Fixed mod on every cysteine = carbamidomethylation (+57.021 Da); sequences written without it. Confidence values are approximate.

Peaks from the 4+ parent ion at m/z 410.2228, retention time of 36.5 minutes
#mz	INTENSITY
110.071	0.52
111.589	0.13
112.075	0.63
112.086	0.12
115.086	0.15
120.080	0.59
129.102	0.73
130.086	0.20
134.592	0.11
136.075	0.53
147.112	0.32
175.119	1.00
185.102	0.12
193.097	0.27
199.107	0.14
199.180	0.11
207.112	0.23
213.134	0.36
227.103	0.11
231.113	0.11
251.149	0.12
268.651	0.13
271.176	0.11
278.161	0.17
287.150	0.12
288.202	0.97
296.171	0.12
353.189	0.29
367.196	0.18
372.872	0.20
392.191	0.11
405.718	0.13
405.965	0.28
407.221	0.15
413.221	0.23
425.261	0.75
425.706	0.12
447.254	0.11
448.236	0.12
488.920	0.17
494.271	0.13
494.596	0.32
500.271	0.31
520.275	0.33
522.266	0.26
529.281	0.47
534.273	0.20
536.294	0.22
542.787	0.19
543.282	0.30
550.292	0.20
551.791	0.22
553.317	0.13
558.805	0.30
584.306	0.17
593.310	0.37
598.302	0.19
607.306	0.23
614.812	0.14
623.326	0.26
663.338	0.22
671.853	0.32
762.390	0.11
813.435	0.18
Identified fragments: y1 +R 175.119 | y2 +L 288.202 | y3 +H 425.261 | y3++ 213.134 | y4 +Q 553.317 | y6 +PY 813.435 | y6++ 407.221 | y8++ +FR 558.805 | y8+++ 372.872 | y9++ +E 623.326 | y10++ +P 671.853 | y10+++ 448.236 | y11+++ +R 500.271 | b2 +(ac)-PR 296.171 | b4 +PE 522.266 | b6++ +FR 413.221 | b8++ +PY 543.282 | b9++ +Q 607.306 | y2-NH3 271.176 | y4-NH3 536.294 | y4-NH3++ 268.651 | y8-NH3++ 550.292 | y9-NH3++ 614.812 | y10-NH3++ 663.338 | b2-H2O 278.161 | b8-H2O++ 534.273 | b9-H2O++ 598.302 | a1 112.075 | a4 494.271 | parent-H2O++++ 405.718 | parent-NH3++++ 405.965 | internal PE-CO 199.107 | internal PE 227.103 | internal HL 251.149 | imm H 110.071 | imm R-NH3 112.086 | imm F 120.080 | imm Y 136.075
Possible identities:
- (ac)-PRPEFRPYQHLR: confident
Elemental formula: C75H112N24O18
Monoisotopic mass: 1636.8586 Da
Bonds covered: 9 of 11
Protein match: Cytochrome c oxidase subunit 6A2, mitochondrial (COX6A2, Q02221)
Neutral mass: 1636.862 Da

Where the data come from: The analysed material came from Homo sapiens. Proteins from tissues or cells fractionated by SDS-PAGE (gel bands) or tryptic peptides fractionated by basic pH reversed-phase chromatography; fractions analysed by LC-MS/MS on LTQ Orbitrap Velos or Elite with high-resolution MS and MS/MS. Sample conditions: clinical group: histologically normal; time: adult; material: heart; extract: SDS-PAGE gel protein fractionation; method: gel fractionation, LTQ Orbitrap Elite; fraction: 21. The protease here was trypsin. Fragmentation = HCD.